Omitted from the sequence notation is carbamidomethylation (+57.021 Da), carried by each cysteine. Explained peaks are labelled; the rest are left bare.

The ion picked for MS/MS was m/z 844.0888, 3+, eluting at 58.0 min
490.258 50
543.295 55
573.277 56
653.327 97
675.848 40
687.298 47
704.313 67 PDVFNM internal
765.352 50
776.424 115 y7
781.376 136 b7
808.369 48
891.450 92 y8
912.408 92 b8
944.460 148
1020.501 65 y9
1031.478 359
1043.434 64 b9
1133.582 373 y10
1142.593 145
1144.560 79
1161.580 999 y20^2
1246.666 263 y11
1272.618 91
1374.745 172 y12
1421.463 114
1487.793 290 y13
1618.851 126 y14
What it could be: {"AHPDVFNMMLQILEDGRLTDSK": "90%"}
Formula: C109H176N30O35S2 | Theoretical neutral mass: 2529.2356 Da | Share of listed intensity explained: 67% | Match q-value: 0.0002 | Precursor neutral mass: 2529.245 Da | Order taken from the database: A1-H2, P3-N7, G16-K22

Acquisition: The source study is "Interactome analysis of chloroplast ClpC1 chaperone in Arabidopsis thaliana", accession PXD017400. Sample: Arabidopsis thaliana. Sample details: material: rosette leaf, StrepTactin affinity eluate. Digested with trypsin. Analysis was carried out on Q Exactive.